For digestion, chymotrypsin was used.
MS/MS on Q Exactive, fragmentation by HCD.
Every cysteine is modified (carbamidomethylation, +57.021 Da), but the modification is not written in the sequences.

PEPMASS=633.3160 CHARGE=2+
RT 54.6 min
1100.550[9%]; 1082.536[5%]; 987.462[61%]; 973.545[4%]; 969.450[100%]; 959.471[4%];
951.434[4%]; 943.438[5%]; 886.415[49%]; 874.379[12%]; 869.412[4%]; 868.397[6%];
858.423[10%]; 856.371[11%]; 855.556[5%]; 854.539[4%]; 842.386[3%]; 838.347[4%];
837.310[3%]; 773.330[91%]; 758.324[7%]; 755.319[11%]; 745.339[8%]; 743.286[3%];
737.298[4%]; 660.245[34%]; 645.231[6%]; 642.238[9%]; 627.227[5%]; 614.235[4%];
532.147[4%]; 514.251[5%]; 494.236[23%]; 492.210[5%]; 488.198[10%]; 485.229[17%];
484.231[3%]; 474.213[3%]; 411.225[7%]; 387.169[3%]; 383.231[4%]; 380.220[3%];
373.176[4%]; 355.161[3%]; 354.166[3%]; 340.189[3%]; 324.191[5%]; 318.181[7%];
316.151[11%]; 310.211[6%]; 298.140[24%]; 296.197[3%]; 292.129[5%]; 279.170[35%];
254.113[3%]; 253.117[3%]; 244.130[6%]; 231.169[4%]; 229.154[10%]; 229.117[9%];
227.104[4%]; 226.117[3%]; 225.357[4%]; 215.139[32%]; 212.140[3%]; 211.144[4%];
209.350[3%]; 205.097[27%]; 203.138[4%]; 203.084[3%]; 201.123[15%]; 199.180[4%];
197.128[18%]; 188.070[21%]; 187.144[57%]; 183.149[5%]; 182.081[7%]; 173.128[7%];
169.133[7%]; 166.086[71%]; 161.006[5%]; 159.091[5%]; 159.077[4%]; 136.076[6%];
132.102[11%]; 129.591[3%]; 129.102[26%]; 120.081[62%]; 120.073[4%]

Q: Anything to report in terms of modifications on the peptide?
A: The answer is no.

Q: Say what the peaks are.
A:
* 120.08 = Imm-F
* 166.09 = y1
* 187.14 = internal IT-CO
* 197.13 = internal IT-H2O
* 201.12 = internal DL-CO
* 215.14 = internal IT
* 226.12 = b2-H2O
* 227.10 = b2-NH3
* 229.12 = internal DL
* 244.13 = b2
* 279.17 = y2
* 355.16 = b3-H2O
* 380.22 = y3
* 387.17 = b7^2
* 485.23 = b9-H2O^2
* 488.20 = b4
* 494.24 = b9^2
* 642.24 = b6-H2O
* 660.25 = b6
* 745.34 = a7
* 755.32 = b7-H2O
* 773.33 = b7
* 858.42 = a8
* 868.40 = b8-H2O
* 886.42 = b8
* 959.47 = a9
* 969.45 = b9-H2O
* 987.46 = b9
* 1082.54 = b10-H2O
* 1100.55 = b10

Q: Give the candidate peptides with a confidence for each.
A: KDEDGDLITIF
ID confidence: confident

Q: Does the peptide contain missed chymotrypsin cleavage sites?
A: 1: after L7.

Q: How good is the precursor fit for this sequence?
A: Calculated m/z 633.3166 implies an error of -1.0 ppm.

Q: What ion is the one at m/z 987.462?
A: Peak at m/z 987.462, assigned b9: the first 9 residues (KDEDGDLIT), charge 1+.